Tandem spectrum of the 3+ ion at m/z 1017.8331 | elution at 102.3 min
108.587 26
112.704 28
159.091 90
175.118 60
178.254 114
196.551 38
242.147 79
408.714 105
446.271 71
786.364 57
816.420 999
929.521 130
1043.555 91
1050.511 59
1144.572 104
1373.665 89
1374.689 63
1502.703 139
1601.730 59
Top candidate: IQQSQFFAVGGTWVENDTNIPSGESLAR [90%]
Modified residues: none
Intensity explained: 72%
Cleavages seen: 7 of 27
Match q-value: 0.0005
Observed mass: 3050.477 Da
Residues the ladder does not order: I1-Q2, Q3-V14, N16-T18, N19-I20, P21-E24, S25-A27
Peaks accounted for:
108.587 26 ?
112.704 28 ?
159.091 90 imm(W)
175.118 60 y1
178.254 114 ?
196.551 38 ?
242.147 79 b2
408.714 105 y8++
446.271 71 y4
786.364 57 ?
816.420 999 y8
929.521 130 ?
1043.555 91 y10
1050.511 59 ?
1144.572 104 ?
1373.665 89 y13
1374.689 63 ?
1502.703 139 y14
1601.730 59 ?

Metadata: Sample details: organism: Saccharomyces cerevisiae. For digestion, trypsin was used. Fragmentation was done with HCD.